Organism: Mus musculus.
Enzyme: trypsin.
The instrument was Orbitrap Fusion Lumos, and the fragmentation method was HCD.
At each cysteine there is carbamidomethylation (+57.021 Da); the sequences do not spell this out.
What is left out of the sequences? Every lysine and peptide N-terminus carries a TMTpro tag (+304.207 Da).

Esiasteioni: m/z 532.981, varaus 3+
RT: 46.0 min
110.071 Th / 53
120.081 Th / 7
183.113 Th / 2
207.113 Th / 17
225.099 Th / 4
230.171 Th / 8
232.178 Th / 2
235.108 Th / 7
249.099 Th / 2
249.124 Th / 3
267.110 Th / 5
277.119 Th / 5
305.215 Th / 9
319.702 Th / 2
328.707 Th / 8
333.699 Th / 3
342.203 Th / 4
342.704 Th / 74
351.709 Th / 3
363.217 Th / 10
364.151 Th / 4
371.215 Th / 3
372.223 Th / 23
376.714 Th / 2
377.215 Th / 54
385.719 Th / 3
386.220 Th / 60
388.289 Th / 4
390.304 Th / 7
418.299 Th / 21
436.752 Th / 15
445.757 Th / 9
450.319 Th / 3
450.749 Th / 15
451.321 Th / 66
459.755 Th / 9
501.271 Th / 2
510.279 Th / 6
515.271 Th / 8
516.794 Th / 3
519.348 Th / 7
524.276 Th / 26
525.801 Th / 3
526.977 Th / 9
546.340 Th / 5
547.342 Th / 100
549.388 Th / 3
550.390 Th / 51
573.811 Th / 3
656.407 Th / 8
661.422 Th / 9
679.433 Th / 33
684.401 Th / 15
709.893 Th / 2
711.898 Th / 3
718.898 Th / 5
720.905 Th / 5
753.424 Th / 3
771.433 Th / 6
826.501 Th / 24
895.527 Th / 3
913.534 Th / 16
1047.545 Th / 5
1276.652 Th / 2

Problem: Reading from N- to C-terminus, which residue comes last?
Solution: K = lysine.

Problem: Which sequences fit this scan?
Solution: IEHSFEVK (0.99)

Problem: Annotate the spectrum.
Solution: {"110.07": "immonium H", "120.08": "immonium F", "207.11": "int. SF-CO", "225.10": "int. HS", "235.11": "int. SF", "249.10": "int. EH-H2O", "249.12": "int. FE-CO", "267.11": "int. EH", "277.12": "int. FE", "305.22": "intact tag", "333.70": "b3-H2O++", "342.70": "b3++", "364.15": "int. SFE", "377.22": "b4-H2O++", "386.22": "b4++", "390.30": "a1", "418.30": "b1", "450.75": "b5-H2O++", "451.32": "y1", "459.76": "b5++", "515.27": "b6-H2O++", "516.79": "y6-H2O++", "519.35": "a2", "524.28": "b6++", "525.80": "y6++", "526.98": "parent-H2O+++", "547.34": "b2", "550.39": "y2", "573.81": "b7++", "656.41": "a3", "661.42": "y3-H2O", "679.43": "y3", "684.40": "b3", "753.42": "b4-H2O", "771.43": "b4", "826.50": "y4", "895.53": "y5-H2O", "913.53": "y5", "1047.55": "b6"}

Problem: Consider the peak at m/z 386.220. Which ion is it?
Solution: The ion at m/z 386.220 is b4++, corresponding to the first 4 residues (IEHS), charge 2+.